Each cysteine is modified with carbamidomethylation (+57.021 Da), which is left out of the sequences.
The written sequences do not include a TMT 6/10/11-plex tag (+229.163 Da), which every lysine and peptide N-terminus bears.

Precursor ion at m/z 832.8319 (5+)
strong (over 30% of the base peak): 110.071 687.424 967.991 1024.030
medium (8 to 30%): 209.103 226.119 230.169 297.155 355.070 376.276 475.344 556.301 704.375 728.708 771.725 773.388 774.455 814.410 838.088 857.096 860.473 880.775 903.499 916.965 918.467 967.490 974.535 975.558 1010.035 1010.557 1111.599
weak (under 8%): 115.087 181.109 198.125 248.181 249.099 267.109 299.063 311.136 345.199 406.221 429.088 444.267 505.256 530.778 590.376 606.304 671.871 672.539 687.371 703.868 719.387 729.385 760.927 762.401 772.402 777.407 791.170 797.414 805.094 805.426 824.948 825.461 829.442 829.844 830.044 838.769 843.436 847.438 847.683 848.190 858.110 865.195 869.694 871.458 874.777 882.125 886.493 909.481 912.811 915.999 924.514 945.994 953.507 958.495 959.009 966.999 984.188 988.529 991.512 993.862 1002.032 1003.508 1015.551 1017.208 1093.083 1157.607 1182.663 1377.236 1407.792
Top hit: DVAEEISNYRPTIDTLHEQAGALPQAHAESPDVK
P(correct): 99%
Bonds covered: 21 of 33
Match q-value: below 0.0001
Taxon: Rattus norvegicus
Residues whose order the peaks leave open: A3-E5, I6-D14, P24-A26
Explained peaks: immonium H (110.071) | y_4+ (687.424) | b_16++ (1024.030) | b_15++ iso1 (967.991) | b_22+++ (880.775) | b_14++ (916.965) | y_6+ (903.499) | y_2+ (475.344) | y_5+ (774.455) | y_7+ (974.535) | y_11++ (704.375) | b_15++ (967.490) | b_18+++ (771.725) | b_23+++ (918.467) | y_1+ (376.276) | b_19+++ (814.410) | b_21+++ (857.096) | b_5+ (773.388) | y_8++ (556.301) | int PQA (297.155) | int PQ (226.119) | b_17+++ (728.708) | y_15++ (860.473) | intact tag (230.169) | b_20+++ (838.088) | y_8+ (1111.599) | int AH (209.103) | y_14++ (824.948) | b_1+ (345.199) | int HE (267.109) | int AH-CO (181.109) | y_3+ (590.376) | int PQ-CO (198.125) | b_2+ (444.267) | int HE-H2O (249.099)

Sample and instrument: Taxon: Rattus norvegicus. The sample: strain: INS-1E; material: cell lysate; medium: Krebs-Ringer bicarbonate HEPES buffer; multiplexed conditions: high glucose 16.7 mM and low glucose 2.5 mM at 5, 30 and 60 min. The enzyme used for digestion was trypsin. Source instrument: LTQ Orbitrap Elite.